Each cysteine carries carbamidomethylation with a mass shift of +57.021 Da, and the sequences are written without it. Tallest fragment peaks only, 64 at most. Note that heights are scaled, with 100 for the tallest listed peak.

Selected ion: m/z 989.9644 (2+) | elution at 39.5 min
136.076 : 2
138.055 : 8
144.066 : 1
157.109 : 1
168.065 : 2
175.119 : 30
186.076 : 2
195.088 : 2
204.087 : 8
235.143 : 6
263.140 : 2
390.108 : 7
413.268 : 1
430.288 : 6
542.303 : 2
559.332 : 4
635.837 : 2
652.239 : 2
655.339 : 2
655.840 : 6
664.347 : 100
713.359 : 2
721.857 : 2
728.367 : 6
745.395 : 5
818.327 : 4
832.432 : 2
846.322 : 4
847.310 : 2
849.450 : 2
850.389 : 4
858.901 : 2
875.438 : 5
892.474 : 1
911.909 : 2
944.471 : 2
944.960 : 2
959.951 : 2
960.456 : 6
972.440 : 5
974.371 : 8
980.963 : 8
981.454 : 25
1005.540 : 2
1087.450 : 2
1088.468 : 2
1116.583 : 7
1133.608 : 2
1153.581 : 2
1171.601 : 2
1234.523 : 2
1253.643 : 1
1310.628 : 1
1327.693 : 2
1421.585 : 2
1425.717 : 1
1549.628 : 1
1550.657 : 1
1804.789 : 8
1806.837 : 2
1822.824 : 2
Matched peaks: 136.076 = Imm-Y, 157.109 = y1-H2O, 175.119 = y1, 195.088 = int(GH), 235.143 = a2, 263.140 = b2, 390.108 = int(CND), 413.268 = y3-NH3, 430.288 = y3, 542.303 = y4-NH3, 559.332 = y4, 635.837 = y10(2+), 652.239 = b5, 655.339 = y11-H2O(2+), 655.840 = y11-NH3(2+), 664.347 = y11(2+), 713.359 = y12-NH3(2+), 721.857 = y12(2+), 728.367 = y6-NH3, 745.395 = y6, 818.327 = a7, 846.322 = b7, 850.389 = y14-NH3(2+), 858.901 = y14(2+), 875.438 = y7-NH3, 892.474 = y7, 974.371 = b8, 980.963 = p-H2O(2+), 981.454 = p-NH3(2+), 1005.540 = y8, 1087.450 = b9, 1116.583 = y9-NH3, 1133.608 = y9, 1234.523 = b10, 1253.643 = y10-NH3, 1327.693 = y11, 1549.628 = b13, 1804.789 = b15
Sequence: YVCNDGHQLFGEEVRR
Confidence: 99%
Molecular formula: C84H127N27O27S | Explained intensity: 82% | Bonds covered: 11 of 15 | Protein match: Sushi, von Willebrand factor type A, EGF and pentraxin domain-containing protein 1 (DPMN_082738, A0A9D3Y9T2) | Precursor neutral mass: 1977.914 Da | Order not shown by the fragments: Y1-V2, C3-N4, G11-E12, V14-R15

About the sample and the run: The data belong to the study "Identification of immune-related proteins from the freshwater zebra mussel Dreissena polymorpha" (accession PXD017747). The sample was prepared from Dreissena polymorpha. enzyme=trypsin. The peptides were measured on Q Exactive HF.